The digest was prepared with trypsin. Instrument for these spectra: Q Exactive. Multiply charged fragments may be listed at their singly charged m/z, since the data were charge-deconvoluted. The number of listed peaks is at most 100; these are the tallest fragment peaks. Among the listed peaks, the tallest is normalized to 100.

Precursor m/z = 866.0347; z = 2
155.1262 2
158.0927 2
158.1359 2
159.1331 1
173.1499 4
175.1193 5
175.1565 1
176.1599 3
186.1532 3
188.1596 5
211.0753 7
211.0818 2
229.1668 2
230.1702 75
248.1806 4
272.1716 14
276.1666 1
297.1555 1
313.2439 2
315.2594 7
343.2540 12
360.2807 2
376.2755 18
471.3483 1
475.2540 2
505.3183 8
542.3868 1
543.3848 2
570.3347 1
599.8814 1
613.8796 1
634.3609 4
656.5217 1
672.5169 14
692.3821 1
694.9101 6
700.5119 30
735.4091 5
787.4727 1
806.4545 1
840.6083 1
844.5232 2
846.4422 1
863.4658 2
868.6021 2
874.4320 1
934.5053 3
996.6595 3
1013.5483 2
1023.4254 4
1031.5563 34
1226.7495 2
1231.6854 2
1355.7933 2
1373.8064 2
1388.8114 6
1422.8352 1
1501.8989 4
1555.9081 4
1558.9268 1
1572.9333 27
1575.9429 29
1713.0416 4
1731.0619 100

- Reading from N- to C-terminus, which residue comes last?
  K, lysine.

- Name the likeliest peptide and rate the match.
  (tmt)-LK(tmt)PAQTEEK(tmt)
Assignment confidence: 0.99

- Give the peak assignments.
  precursor 1731.06
intact tag 230.17
y7 1031.56
b2 700.51
y1 376.28
a2 672.52
b1 343.25
y2 505.32
a1 315.26
y8^2 694.91
y8 1388.81
y4 735.41
y3 634.36
b5 996.66
y6 934.51
b4 868.60
b8 1355.79
y5 863.47
y7-18 1013.55
b7 1226.75
int(PAQ) 297.16
y5-17 846.44
a4 840.61
b7^2 613.88

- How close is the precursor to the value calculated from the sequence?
  Using the theoretical m/z of 866.0346, one obtains an error of +0.1 ppm.

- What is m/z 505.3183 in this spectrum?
  m/z 505.3183 is y2: the last 2 residues (EK), charge 1+.

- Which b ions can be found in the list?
  b1, b2, b4, b5, b7 and b8.

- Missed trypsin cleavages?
  No missed sites.